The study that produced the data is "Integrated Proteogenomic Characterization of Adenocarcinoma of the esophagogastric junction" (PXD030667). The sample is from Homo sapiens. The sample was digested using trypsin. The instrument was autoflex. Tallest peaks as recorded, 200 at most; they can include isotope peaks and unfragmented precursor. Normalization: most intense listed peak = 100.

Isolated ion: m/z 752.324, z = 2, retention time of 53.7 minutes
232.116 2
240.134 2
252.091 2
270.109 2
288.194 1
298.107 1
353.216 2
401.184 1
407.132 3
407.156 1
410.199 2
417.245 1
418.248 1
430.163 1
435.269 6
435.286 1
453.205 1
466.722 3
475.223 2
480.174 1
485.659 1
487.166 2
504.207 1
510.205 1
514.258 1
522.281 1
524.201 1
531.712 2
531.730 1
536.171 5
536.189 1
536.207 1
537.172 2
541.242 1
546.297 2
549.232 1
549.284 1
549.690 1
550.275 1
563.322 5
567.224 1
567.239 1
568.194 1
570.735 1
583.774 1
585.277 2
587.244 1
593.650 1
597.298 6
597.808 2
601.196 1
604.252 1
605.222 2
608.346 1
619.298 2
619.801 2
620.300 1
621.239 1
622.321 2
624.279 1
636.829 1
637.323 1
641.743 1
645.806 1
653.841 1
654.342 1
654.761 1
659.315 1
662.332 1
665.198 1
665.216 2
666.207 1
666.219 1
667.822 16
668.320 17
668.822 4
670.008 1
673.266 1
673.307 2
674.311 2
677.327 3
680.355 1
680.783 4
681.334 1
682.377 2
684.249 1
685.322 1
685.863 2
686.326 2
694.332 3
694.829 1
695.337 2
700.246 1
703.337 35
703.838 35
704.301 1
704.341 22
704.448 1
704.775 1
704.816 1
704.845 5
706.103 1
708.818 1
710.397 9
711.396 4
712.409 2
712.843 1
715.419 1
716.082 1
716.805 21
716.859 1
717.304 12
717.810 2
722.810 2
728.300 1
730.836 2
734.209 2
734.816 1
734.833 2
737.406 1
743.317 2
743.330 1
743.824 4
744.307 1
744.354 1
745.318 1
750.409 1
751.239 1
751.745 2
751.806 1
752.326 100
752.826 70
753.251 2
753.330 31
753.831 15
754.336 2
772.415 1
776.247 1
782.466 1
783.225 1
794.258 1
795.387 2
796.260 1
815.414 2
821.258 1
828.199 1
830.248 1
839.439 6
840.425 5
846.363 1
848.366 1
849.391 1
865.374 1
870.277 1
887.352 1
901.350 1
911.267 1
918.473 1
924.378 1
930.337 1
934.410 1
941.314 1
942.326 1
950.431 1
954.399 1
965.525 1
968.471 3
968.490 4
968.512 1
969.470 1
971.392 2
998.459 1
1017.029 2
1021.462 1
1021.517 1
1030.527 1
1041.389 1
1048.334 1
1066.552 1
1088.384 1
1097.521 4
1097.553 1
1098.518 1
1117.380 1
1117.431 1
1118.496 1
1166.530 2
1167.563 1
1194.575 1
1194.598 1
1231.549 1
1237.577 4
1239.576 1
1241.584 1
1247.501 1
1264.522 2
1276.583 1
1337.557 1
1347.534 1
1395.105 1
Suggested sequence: APAS[Phospho]EEEFQFLR (near certain, 99%)
PTMs: phosphorylation on S4
Chemical formula: C64H95N16O24P
Intensity explained: 67%
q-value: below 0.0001
Organism: Homo sapiens
Explained peaks: 752.326 (prec^2+), 752.826 (prec^2+ isotope), 703.838 (prec-H3PO4^2+ isotope), 703.337 (prec-H3PO4^2+), 753.330 (prec^2+ 2nd isotope), 704.341 (prec-H3PO4^2+ 2nd isotope), 716.805 (y_11^2+), 668.320 (y_11-H3PO4^2+ isotope), 667.822 (y_11-H3PO4^2+), 753.831 (prec^2+ 3rd isotope), 717.304 (y_11^2+ isotope), 710.397 (y_5), 839.439 (y_6), 435.269 (y_3), 563.322 (y_4), 536.171 (b_5), 668.822 (y_11-H3PO4^2+ 2nd isotope), 968.490 (y_7), 1237.577 (y_10-H3PO4), 711.396 (y_5 isotope), 1097.521 (y_8), 407.132 (b_4), 240.134 (b_3), 665.216 (b_6), 537.172 (b_5 isotope), 1264.522 (y_9), 546.297 (y_4-NH3), 743.317 (prec-H2O^2+), 619.801 (y_10-H3PO4^2+ isotope), 619.298 (y_10-H3PO4^2+), 717.810 (y_11^2+ 2nd isotope), 620.300 (y_10-H3PO4^2+ 2nd isotope), 794.258 (b_7), 583.774 (y_9-H3PO4^2+), 1098.518 (y_8 isotope), 776.247 (b_7-H2O), 666.219 (b_6 isotope), 1247.501 (y_9-NH3), 567.239 (b_6-H3PO4), 1231.549 (b_11-H3PO4)